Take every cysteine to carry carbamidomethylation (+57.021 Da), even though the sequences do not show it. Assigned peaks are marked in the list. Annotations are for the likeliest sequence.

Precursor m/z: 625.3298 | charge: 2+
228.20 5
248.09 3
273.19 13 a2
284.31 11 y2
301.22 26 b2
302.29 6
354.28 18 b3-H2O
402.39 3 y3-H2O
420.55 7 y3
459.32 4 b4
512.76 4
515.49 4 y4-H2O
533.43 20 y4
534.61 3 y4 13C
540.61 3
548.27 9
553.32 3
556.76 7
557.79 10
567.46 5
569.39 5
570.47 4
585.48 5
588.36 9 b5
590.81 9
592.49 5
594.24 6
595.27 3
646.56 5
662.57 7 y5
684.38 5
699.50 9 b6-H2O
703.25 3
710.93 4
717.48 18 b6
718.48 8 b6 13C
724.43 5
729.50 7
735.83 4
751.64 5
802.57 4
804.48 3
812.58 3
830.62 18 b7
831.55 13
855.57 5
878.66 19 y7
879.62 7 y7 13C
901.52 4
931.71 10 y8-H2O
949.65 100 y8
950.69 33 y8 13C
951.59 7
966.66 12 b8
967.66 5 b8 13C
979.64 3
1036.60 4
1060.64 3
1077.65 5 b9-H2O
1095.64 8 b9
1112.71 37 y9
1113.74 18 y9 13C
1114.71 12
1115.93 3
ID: HYASEEIK(+8)EK(+8)
Match confidence: confident
Precursor error: +10.3 ppm
Intensity explained: 68%
Bonds covered: 9 of 9
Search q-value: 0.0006
Source protein: Spectrin beta chain, non-erythrocytic 1 (Sptbn1, Q62261)
Measured neutral mass: 1248.645 Da

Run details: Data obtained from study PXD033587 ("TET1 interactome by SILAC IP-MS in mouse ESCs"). This sample is of Mus musculus origin. The study asks whether TET1 has catalytic activity-independent functions at bivalent genes in mouse embryonic stem cells by mapping its protein interactome. FLAG-tagged TET1 immunoprecipitates were compared with empty-vector immunoprecipitates by SILAC, in two label-swapped biological replicates. Conditions of this sample: material: embryonic stem cells; silac mix: empty vector IP (light) vs Tet1 FLAG IP (heavy). Peptides were generated by digestion with trypsin. The instrument was LTQ Orbitrap Velos, and the fragmentation method was CID. The fragment scans are low resolution (about ±0.5 m/z).